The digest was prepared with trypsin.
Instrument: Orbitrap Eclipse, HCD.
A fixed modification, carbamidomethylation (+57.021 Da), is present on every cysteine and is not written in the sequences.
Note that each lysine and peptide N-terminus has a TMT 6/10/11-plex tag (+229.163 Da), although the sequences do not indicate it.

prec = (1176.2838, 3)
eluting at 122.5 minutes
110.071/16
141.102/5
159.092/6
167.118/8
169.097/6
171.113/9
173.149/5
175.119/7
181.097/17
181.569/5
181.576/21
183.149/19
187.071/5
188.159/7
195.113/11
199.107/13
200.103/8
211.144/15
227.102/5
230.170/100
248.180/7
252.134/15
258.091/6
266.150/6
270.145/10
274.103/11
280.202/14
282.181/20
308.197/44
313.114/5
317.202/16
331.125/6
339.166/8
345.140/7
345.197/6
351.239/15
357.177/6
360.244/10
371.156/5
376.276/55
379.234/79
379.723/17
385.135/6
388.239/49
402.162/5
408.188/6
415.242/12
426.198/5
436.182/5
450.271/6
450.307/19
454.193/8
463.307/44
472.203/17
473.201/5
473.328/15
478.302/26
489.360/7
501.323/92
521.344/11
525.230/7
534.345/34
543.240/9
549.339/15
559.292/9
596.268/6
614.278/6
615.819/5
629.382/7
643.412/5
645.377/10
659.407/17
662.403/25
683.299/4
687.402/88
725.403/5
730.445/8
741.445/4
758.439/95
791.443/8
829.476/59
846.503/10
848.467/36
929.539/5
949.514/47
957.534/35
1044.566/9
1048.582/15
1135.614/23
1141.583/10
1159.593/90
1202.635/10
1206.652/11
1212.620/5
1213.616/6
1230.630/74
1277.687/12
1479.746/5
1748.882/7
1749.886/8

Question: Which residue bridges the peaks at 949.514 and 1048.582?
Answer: Here the gap is 99.068, a match for valine (V) with its residue mass of 99.068.

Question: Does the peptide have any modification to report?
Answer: No modification to report.

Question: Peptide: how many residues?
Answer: 32 residues in total.

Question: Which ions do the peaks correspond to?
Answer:
m/z 376.28: y1
m/z 463.31: y2
m/z 534.35: y3
m/z 662.40: y4
m/z 791.44: y5
m/z 848.47: y6
m/z 949.51: y7
m/z 1048.58: y8
m/z 1135.61: y9
m/z 1206.65: y10
m/z 1277.69: y11
m/z 1479.75: y13
m/z 1748.88: y16
m/z 317.20: b1
m/z 388.24: b2
m/z 501.32: b3
m/z 687.40: b4
m/z 758.44: b5
m/z 829.48: b6
m/z 957.53: b7
m/z 1044.57: b8
m/z 1159.59: b9
m/z 1230.63: b10
m/z 645.38: y4-NH3
m/z 1141.58: b9-H2O
m/z 1212.62: b10-H2O
m/z 360.24: a2
m/z 473.33: a3
m/z 659.41: a4
m/z 730.45: a5
m/z 929.54: a7
m/z 1202.64: a10
m/z 141.10: int(AP-CO)
m/z 167.12: int(PP-CO)
m/z 169.10: int(AP)
m/z 171.11: int(AV)
m/z 181.10: int(PT-H2O)
m/z 183.15: int(PL-CO)
m/z 187.07: int(DA)
m/z 195.11: int(PP)
m/z 199.11: int(PT)
m/z 200.10: int(AQ)
m/z 211.14: int(PL)
m/z 252.13: int(APT-H2O)
m/z 266.15: int(APP)
m/z 270.15: int(APT)
m/z 274.10: int(SDA)
m/z 282.18: int(PLA)
m/z 308.20: int(PPL)
m/z 313.11: int(QSD-H2O)
m/z 331.13: int(QSD)
m/z 345.14: int(ASDA)
m/z 357.18: int(PTAS)
m/z 371.16: int(SDAP)
m/z 379.23: int(APPL)
m/z 402.16: int(AQSD)
m/z 472.20: int(PTASD)
m/z 478.30: int(PPLAV)
m/z 543.24: int(PTASDA)
m/z 549.34: int(PPLAVA)
m/z 159.09: immonium W
m/z 230.17: whole tag
m/z 1213.62: b10-H2O iso1
m/z 1749.89: y16 iso1

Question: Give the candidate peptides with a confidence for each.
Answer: SALWAAQSDAPPLAVAPTASDAASVTGEQASK (firm)

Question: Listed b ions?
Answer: b1, b2, b3, b4, b5, b6, b7, b8, b9 and b10.

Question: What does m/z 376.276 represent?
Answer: The annotation at m/z 376.276 is y1, which stands for the last residue (K), charge 1+.

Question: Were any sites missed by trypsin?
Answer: There are none.